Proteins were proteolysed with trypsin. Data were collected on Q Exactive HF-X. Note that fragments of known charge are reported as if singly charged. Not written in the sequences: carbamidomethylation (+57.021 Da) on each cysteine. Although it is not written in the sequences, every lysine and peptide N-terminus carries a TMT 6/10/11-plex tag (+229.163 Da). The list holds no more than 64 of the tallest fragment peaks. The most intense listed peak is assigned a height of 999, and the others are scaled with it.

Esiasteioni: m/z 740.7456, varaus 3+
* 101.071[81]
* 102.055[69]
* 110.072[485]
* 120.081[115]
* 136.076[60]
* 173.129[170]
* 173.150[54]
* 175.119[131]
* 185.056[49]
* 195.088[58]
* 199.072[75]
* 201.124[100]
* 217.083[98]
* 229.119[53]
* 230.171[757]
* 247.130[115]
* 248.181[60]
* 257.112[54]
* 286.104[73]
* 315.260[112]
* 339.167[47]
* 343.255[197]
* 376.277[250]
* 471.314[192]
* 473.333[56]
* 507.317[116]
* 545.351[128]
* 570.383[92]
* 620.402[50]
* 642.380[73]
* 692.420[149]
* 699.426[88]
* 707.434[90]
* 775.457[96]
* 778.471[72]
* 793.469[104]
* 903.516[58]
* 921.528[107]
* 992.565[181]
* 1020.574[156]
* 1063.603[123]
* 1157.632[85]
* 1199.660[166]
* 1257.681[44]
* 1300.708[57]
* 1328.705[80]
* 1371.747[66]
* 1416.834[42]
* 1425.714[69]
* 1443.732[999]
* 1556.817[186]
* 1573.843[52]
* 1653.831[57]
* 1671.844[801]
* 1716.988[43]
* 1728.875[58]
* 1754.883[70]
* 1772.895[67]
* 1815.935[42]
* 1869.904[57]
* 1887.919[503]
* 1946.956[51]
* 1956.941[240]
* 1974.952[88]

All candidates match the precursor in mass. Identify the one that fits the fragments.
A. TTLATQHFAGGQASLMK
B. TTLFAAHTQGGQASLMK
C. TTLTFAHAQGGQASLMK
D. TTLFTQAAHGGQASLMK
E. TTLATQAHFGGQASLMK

Chosen: D (TTLFTQAAHGGQASLMK). The number of matched b and y ions is 8 for A, 9 for B, 9 for C, 14 for D and 8 for E.

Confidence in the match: near certain, 99%
Peak labels: {"cleaved tag": 230.171, "immonium H": 110.072, "y1": 376.277, "b7": 992.565, "y8": 1020.574, "b4": 692.420, "b3": 545.351, "b8": 1063.603, "y2": 507.317, "immonium F": 120.081, "b6": 921.528, "b5": 793.469, "b5-H2O": 775.457, "y4": 707.434, "y9": 1157.632, "immonium Q": 101.071, "y5": 778.471, "b6-H2O": 903.516, "y3": 620.402, "b10": 1257.681}